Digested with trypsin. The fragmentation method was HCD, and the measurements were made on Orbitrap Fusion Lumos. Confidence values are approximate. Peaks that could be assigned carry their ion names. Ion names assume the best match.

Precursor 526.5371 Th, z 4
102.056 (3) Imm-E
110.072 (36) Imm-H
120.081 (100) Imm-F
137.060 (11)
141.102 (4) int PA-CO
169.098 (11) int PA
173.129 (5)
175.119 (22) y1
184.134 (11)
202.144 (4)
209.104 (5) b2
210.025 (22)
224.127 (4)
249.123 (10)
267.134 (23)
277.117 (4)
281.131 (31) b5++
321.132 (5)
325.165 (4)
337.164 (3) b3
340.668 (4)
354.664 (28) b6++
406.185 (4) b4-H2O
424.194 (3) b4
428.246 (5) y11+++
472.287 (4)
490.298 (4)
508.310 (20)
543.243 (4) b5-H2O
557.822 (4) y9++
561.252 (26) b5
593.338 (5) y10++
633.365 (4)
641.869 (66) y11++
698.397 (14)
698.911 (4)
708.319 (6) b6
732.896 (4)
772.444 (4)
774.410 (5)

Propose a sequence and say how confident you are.
HAQSHFIPALFRPSPLER
Chance of being right: 0.99

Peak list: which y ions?
y1, y9, y10 and y11.

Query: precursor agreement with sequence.
Taking 526.5366 as the calculated m/z, the error equals +0.9 ppm.

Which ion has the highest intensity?
The peak at m/z 120.081 comes from Imm-F, that is, the immonium ion of phenylalanine.

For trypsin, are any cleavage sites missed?
There are none.